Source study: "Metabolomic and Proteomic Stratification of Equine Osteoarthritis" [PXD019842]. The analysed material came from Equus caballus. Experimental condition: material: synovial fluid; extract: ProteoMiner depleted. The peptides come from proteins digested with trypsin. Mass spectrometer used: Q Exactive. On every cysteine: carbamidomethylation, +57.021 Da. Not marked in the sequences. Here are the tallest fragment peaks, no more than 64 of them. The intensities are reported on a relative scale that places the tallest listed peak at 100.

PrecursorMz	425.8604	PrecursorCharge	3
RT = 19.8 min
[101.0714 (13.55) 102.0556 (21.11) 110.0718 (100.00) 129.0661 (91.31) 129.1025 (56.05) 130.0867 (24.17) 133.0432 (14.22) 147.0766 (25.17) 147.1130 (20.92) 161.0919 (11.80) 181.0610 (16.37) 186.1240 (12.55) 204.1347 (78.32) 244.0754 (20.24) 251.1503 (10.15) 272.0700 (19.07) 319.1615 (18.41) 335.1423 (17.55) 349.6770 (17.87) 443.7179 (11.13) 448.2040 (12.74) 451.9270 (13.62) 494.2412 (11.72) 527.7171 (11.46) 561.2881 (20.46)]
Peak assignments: 101.0714 [a1] | 102.0556 [Imm-E] | 110.0718 [Imm-H] | 129.1025 [y1-H2O] | 130.0867 [y1-NH3] | 133.0432 [Imm-C(cam)] | 147.1130 [y1] | 186.1240 [y2-H2O] | 204.1347 [y2] | 251.1503 [int. HL] | 272.0700 [b2-NH3] | 319.1615 [y3] | 349.6770 [y6^2] | 443.7179 [y8^2] | 448.2040 [y4] | 494.2412 [y9^2] | 527.7171 [b9-H2O^2] | 561.2881 [y5]
Proposed sequence: QCTSTHLEN(deam)GK
Conf.: 99%
Calculated monoisotopic mass: 1274.5561 Da
Mass error: +2.5 ppm
Intensity explained: 71%
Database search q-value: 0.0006
From protein: Complement factor H (CFH, A0A9L0SDG6)